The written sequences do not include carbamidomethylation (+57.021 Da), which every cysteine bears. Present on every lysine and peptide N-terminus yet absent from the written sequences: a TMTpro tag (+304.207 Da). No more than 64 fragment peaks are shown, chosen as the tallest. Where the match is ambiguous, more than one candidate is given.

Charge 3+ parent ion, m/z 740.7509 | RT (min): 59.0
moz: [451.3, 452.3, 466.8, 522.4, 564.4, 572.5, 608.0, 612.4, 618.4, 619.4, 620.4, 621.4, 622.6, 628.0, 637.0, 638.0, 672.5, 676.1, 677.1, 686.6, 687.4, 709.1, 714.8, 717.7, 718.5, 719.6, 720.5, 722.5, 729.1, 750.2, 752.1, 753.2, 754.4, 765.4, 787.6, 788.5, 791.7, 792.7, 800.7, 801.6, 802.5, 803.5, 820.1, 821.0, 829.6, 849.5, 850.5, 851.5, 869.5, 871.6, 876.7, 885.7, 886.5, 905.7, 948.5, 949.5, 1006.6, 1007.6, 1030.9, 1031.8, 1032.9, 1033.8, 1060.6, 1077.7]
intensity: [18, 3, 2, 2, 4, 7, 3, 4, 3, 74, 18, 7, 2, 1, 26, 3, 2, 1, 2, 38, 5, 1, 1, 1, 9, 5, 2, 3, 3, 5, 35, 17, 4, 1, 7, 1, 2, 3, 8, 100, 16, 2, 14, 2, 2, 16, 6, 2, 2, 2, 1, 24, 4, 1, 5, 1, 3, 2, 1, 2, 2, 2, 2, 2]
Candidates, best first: {"GLYDGPVHEVMVPAK": 0.99}
Modifications: only the fixed ones
Matched intensity: 69%
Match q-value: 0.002
Protein match: Dihydropyrimidinase-related protein 4 (DPYSL4, O14531)
Species: Homo sapiens
Measured neutral mass: 2219.231 Da
Order taken from the database: G1-V7
Peak assignments: {"b12 2+": 801.6, "y3": 619.4, "b10 2+": 686.6, "b11 2+": 752.1, "b9 2+": 637.0, "b14 2+": 885.7, "y1": 451.3, "y5": 849.5, "y4": 718.5, "b8 2+": 572.5, "y5 iso1": 850.5, "y4 iso1": 719.6, "y6": 948.5, "y8 2+": 608.0, "y1 iso1": 452.3, "b7": 1006.6, "y2": 522.4, "b7 iso1": 1007.6, "y7": 1077.7, "y6 iso1": 949.5}

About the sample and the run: Organism: Homo sapiens. Conditions of this sample: material: retina (macular punch inferior to fovea); mixed in multiplex: post-mortem interval 12 h and 18 h, 7 donors; fraction: high pH fraction 27% acetonitrile. Digestion was done with trypsin. Tandem mass spectra were obtained on Orbitrap Eclipse by means of CID fragmentation. Low-resolution MS/MS; allow 0.5 m/z on fragment masses.